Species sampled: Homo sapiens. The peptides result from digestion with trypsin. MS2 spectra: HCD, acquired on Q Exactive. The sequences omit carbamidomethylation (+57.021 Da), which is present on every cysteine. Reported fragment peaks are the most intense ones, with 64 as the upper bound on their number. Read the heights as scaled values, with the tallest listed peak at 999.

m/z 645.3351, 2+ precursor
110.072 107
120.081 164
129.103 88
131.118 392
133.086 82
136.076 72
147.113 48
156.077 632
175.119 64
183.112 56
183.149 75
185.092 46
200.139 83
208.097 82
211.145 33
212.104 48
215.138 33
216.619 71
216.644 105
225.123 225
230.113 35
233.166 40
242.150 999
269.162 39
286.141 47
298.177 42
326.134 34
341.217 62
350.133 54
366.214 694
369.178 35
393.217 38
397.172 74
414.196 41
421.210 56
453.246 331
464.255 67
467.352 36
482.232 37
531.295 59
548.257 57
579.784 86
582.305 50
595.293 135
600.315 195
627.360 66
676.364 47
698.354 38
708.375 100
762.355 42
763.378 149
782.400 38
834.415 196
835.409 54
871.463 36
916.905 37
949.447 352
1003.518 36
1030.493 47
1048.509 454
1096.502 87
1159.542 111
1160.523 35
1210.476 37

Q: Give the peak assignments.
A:
- imm(H), 110.072
- imm(F), 120.081
- imm(Y), 136.076
- y1, 156.077
- int(PI-CO), 183.149
- int(SP), 185.092
- int(PI), 211.145
- b2-NH3, 225.123
- b2, 242.150
- y2, 269.162
- int(VDA), 286.141
- int(SPI), 298.177
- b3, 341.217
- int(DAY), 350.133
- y3, 366.214
- int(QVDA), 414.196
- y4, 453.246
- y10-H2O 2+, 579.784
- y5-H2O, 582.305
- y5, 600.315
- y6, 763.378
- y7, 834.415
- y8, 949.447
- y9-H2O, 1030.493
- y9, 1048.509
- y10-NH3, 1159.542

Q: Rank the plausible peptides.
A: IQVDAYFSPIH
Assignment confidence: 99%